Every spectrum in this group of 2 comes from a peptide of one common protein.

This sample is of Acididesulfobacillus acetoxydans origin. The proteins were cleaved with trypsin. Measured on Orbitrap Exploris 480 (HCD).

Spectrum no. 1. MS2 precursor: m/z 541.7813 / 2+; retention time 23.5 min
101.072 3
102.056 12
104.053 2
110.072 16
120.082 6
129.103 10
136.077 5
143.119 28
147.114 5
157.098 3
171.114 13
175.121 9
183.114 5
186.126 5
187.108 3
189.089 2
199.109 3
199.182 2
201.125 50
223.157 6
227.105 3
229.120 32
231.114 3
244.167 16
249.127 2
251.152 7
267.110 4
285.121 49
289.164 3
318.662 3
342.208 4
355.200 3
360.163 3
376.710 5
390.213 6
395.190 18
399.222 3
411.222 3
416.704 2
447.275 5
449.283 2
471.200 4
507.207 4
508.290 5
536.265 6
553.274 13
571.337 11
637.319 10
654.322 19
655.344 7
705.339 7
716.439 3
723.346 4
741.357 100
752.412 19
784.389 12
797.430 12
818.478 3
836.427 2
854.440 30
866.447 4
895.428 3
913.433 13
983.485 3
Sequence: DLISTYTNR
Certainty: almost certain
Runners-up: none in contention
Assigned peaks:
101.072 3 ?
102.056 12 ?
104.053 2 ?
110.072 16 ?
120.082 6 ?
129.103 10 ?
136.077 5 imm. Y
143.119 28 ?
147.114 5 ?
157.098 3 ?
171.114 13 ?
175.121 9 y1
183.114 5 ?
186.126 5 ?
187.108 3 ?
189.089 2 internal ST
199.109 3 ?
199.182 2 ?
201.125 50 a2
223.157 6 ?
227.105 3 ?
229.120 32 b2
231.114 3 ?
244.167 16 ?
249.127 2 ?
251.152 7 ?
267.110 4 ?
285.121 49 ?
289.164 3 y2
318.662 3 y5-H2O++
342.208 4 b3
355.200 3 ?
360.163 3 ?
376.710 5 ?
390.213 6 y3
395.190 18 ?
399.222 3 ?
411.222 3 b4-H2O
416.704 2 ?
447.275 5 ?
449.283 2 ?
471.200 4 ?
507.207 4 ?
508.290 5 ?
536.265 6 ?
553.274 13 y4
571.337 11 ?
637.319 10 ?
654.322 19 y5
655.344 7 ?
705.339 7 ?
716.439 3 ?
723.346 4 y6-H2O
741.357 100 y6
752.412 19 ?
784.389 12 ?
797.430 12 ?
818.478 3 ?
836.427 2 y7-H2O
854.440 30 y7
866.447 4 ?
895.428 3 ?
913.433 13 ?
983.485 3 ?

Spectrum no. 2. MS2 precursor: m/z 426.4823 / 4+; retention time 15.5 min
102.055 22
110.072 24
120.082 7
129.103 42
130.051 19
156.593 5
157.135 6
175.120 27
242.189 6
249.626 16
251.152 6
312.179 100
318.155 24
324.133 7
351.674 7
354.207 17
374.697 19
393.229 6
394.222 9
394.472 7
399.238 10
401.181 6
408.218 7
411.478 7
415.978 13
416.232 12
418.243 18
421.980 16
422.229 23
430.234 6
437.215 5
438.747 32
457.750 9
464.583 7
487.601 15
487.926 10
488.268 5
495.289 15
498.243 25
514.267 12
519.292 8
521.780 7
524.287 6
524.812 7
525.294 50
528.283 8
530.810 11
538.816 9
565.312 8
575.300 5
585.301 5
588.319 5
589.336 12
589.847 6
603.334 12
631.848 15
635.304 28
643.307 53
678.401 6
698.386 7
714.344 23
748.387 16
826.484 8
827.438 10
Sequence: [Acetyl]-SLREDALKLHADHR
Certainty: almost certain
Runners-up: none in contention
Assigned peaks:
102.055 22 a1
110.072 24 imm. H
120.082 7 ?
129.103 42 ?
130.051 19 b1
156.593 5 y2++
157.135 6 ?
175.120 27 y1
242.189 6 internal LK
249.626 16 y4++
251.152 6 internal LH
312.179 100 y2
318.155 24 y5++
324.133 7 internal HAD
351.674 7 ?
354.207 17 y9+++
374.697 19 y6++
393.229 6 ?
394.222 9 y13++++
394.472 7 y13++++ isotope
399.238 10 b3
401.181 6 internal RED
408.218 7 ?
411.478 7 ?
415.978 13 ?
416.232 12 ?
418.243 18 ?
421.980 16 prec-H2O++++
422.229 23 prec-NH3++++
430.234 6 y7-NH3++
437.215 5 internal LHAD
438.747 32 y7++
457.750 9 ?
464.583 7 b12+++
487.601 15 y12+++
487.926 10 ?
488.268 5 ?
495.289 15 y8++
498.243 25 y4
514.267 12 internal LRED
519.292 8 ?
521.780 7 ?
524.287 6 ?
524.812 7 ?
525.294 50 y13+++
528.283 8 b4
530.810 11 y9++
538.816 9 ?
565.312 8 ?
575.300 5 ?
585.301 5 ?
588.319 5 y10++
589.336 12 ?
589.847 6 ?
603.334 12 b10++
631.848 15 ?
635.304 28 y5
643.307 53 b5
678.401 6 ?
698.386 7 ?
714.344 23 b6
748.387 16 y6
826.484 8 ?
827.438 10 b7

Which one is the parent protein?
Malate dehydrogenase (Oxaloacetate-decarboxylating) (DEACI_2825, A0A8S0XCG2).

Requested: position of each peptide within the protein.
SLREDALKLHADHR (2-15), DLISTYTNR (52-60).

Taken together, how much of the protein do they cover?
They cover 23 of 409 residues (6%).